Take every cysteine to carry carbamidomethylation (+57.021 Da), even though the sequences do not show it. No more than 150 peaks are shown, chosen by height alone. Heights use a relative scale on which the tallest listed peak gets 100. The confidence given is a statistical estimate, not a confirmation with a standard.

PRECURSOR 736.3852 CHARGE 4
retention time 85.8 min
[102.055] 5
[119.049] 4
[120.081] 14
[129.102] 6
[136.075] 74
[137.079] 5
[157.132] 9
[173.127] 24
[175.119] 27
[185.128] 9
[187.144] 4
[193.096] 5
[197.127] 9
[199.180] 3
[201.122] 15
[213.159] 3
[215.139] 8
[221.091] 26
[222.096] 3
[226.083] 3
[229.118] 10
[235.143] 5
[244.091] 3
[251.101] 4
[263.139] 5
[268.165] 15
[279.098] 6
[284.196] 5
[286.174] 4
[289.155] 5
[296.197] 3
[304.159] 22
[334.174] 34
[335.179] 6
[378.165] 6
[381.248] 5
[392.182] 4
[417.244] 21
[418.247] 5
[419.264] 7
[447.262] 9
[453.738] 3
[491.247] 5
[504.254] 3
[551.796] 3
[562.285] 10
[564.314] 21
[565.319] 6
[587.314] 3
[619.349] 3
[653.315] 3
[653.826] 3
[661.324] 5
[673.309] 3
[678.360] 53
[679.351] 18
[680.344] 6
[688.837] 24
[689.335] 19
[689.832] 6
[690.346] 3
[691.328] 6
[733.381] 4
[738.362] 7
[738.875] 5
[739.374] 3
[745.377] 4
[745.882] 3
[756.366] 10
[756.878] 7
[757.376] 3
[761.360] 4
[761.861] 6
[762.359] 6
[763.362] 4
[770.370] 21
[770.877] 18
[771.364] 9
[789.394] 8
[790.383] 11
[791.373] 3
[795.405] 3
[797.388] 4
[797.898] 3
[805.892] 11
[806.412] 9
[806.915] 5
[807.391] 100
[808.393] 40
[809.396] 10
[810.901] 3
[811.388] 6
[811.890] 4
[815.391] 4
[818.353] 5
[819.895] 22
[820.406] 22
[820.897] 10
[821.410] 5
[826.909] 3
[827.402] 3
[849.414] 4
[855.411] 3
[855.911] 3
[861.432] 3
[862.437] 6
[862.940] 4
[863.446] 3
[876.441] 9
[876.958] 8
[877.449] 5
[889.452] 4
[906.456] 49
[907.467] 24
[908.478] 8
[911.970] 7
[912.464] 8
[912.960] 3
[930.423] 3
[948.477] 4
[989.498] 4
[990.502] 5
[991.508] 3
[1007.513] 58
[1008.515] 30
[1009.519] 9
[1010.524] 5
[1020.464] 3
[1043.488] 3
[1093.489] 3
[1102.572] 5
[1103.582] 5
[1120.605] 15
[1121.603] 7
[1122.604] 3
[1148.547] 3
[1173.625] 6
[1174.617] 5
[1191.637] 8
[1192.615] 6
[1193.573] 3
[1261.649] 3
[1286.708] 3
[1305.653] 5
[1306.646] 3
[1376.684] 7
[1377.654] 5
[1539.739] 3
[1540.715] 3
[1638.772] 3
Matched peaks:
| m/z | ion |
|---|---|
| 807.391 | y6 |
| 136.075 | Imm-Y |
| 1007.513 | y8 |
| 678.360 | y5 |
| 906.456 | y7 |
| 808.393 | y6 iso1 |
| 334.174 | b3 |
| 1008.515 | y8 iso1 |
| 175.119 | y1 |
| 221.091 | b2 |
| 907.467 | y7 iso1 |
| 688.837 | b12^2 |
| 173.127 | internal TV-28 |
| 819.895 | b14^2 |
| 304.159 | y2 |
| 417.244 | y3 |
| 564.314 | y4 |
| 770.370 | b13^2 |
| 689.335 | b12^2 iso1 |
| 770.877 | b13^2 iso1 |
| 1120.605 | y9 |
| 268.165 | internal ALT-18 |
| 201.122 | internal TV |
| 120.081 | Imm-F |
| 790.383 | y6-17 |
| 809.396 | y6 iso2 |
| 229.118 | internal LD |
| 562.285 | b5 |
| 185.128 | internal LA |
| 157.132 | internal LA-28 |
| 197.127 | internal LT-18 |
| 447.262 | b4 |
| 876.441 | b15^2 |
| 1009.519 | y8 iso2 |
| 789.394 | y6-18 |
| 215.139 | internal LT |
| 1191.637 | y10 |
| 908.478 | y7 iso2 |
| 912.464 | b16^2 iso1 |
| 1121.603 | y9 iso1 |
| 1376.684 | b12 |
| 419.264 | a4 |
| 911.970 | b16^2 |
| 691.328 | b6 |
| 761.861 | b13-17^2 |
| 335.179 | b3 iso1 |
| 378.165 | internal DYV |
| 1173.625 | y10-18 |
| 762.359 | b13-17^2 iso1 |
| 811.388 | b14-17^2 |
| 279.098 | internal DY |
| 689.832 | b12^2 iso2 |
| 565.319 | y4 iso1 |
| 1102.572 | y9-18 |
| 137.079 | Imm-Y iso1 |
| 990.502 | y8-17 |
| 193.096 | a2 |
| 284.196 | internal GLL |
| 1010.524 | y8 iso3 |
| 263.139 | internal YV |
| 235.143 | internal YV-28 |
| 102.055 | Imm-E |
| 661.324 | y5-17 |
| 1103.582 | y9-18 iso1 |
| 418.247 | y3 iso1 |
| 491.247 | internal LDYV |
| 286.174 | internal ALT |
| 889.452 | y7-17 |
| 187.144 | internal LT-28 |
| 392.182 | internal LDY |
| 251.101 | internal DY-28 |
| 811.890 | b14-17^2 iso1 |
| 989.498 | y8-18 |
| 761.360 | b13-18^2 |
| 1261.649 | b11 |
| 551.796 | y9-18^2 |
| 213.159 | internal VL |
| 222.096 | b2 iso1 |
| 453.738 | y7^2 |
| 912.960 | b16^2 iso2 |
| 1020.464 | b9 |
| 244.091 | internal EN |
| 810.901 | b14-18^2 |
| 226.083 | internal EN-18 |
| 1148.547 | b10 |
| 1539.739 | b13 |
| 587.314 | y10-18^2 |
| 504.254 | y8^2 |
| 1122.604 | y9 iso2 |
| 1638.772 | b14 |
| 991.508 | y8-17 iso1 |
| 673.309 | b6-18 |
| 1286.708 | y11-18 |
Possible sequences:
#1 YGLLDESQNKLDYVLALTVENFLER: 99%
PTMs: none | Formula: C133H208N32O43 | Theoretical neutral mass: 2941.5073 Da | Cleavages seen: 21 of 24 | Observed mass: 2941.512 Da

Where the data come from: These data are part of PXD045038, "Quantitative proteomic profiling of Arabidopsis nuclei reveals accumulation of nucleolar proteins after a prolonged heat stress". Sample origin: Arabidopsis thaliana. Conditions of this sample: strain: Col-0; material: seedling nuclei; time: 15-day-old seedlings; medium: MS medium with 1% sucrose; extract: nuclear protein extract. The digestion used trypsin. Source instrument: Q Exactive Plus.